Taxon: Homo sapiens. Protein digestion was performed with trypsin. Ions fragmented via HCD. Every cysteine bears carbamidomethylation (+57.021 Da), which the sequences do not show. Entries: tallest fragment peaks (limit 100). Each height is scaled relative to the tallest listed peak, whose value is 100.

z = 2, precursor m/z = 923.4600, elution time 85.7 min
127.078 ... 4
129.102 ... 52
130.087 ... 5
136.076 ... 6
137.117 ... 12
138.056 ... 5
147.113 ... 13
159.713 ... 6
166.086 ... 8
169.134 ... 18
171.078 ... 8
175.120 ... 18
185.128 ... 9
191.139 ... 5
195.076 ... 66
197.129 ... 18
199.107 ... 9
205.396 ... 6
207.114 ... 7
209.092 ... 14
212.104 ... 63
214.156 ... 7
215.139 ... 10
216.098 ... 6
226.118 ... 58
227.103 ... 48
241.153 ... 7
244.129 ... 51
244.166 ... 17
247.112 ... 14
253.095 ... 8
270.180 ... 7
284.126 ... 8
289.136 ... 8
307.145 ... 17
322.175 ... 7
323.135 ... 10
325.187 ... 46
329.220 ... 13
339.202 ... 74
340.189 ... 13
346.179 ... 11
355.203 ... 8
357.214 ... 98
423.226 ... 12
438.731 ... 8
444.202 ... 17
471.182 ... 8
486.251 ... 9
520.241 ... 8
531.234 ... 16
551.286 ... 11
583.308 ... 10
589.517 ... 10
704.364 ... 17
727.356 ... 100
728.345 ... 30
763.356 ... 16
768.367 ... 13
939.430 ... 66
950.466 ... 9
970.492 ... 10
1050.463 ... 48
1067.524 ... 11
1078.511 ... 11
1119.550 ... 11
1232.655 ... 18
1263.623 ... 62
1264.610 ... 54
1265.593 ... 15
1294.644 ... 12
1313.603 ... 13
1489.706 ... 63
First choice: DKLPQ[+0.9840]PVQPDPVSHCK
Assignment confidence: high, 98%
Not ruled out: none close
Calculated monoisotopic mass: 1844.9091 Da
Error: -2.0 ppm
Backbone bonds with an ion: 9 of 15
Protein match: Integrin beta-1 (ITGB1, P05556)
Position in protein: 677-692
Measured neutral mass: 1844.905 Da
Stretches of unproven order: D1-K2, P4-Q5, P6-Q8, P9-D10, P11-V12
Labelled peaks: 147.113 y1, 307.145 y2, 444.202 y3, 531.234 y4, 727.356 y6, 939.430 y8, 1263.623 y11, 1489.706 y13, 244.129 b2, 357.214 b3, 583.308 b5, 129.102 y1-18, 130.087 y1-17, 1050.463 y9-17, 226.118 b2-18, 227.103 b2-17, 339.202 b3-18, 340.189 b3-17, 551.286 b10-18^2, 329.220 a3, 169.134 internal PV-28, 197.129 internal PV, 325.187 internal PVQ, 423.226 internal PQ[+0.9840]PV